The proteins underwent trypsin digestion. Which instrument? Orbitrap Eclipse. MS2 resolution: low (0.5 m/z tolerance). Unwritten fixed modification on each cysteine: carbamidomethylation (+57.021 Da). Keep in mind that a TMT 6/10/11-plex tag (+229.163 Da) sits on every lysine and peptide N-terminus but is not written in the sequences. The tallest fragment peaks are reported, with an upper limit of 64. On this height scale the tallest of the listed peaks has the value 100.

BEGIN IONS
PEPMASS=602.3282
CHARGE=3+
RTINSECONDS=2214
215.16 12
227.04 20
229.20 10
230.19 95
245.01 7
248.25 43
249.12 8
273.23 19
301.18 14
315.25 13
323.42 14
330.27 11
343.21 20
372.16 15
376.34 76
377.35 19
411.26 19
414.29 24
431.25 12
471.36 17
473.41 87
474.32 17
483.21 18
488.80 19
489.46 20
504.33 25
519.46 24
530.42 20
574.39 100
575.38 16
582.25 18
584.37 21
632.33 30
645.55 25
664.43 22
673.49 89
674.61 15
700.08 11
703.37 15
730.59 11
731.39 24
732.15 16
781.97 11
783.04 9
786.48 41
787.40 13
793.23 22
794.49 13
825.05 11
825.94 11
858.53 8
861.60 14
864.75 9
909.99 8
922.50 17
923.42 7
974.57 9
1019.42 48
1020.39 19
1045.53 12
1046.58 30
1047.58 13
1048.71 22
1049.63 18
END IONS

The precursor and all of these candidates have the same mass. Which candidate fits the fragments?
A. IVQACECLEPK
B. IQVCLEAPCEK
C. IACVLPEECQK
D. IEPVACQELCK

Selected: C, IACVLPEECQK. The number of matched b and y ions is 4 for A, 5 for B, 12 for C and 3 for D.

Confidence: 99%
Fragment assignments:
376.34: y1
504.33: y2
664.43: y3
793.23: y4
922.50: y5
1019.42: y6
343.21: b1
414.29: b2
574.39: b3
673.49: b4
786.48: b5
315.25: a1
377.35: y1 13C
575.38: b3 13C
674.61: b4 13C
787.40: b5 13C
923.42: y5 13C
1020.39: y6 13C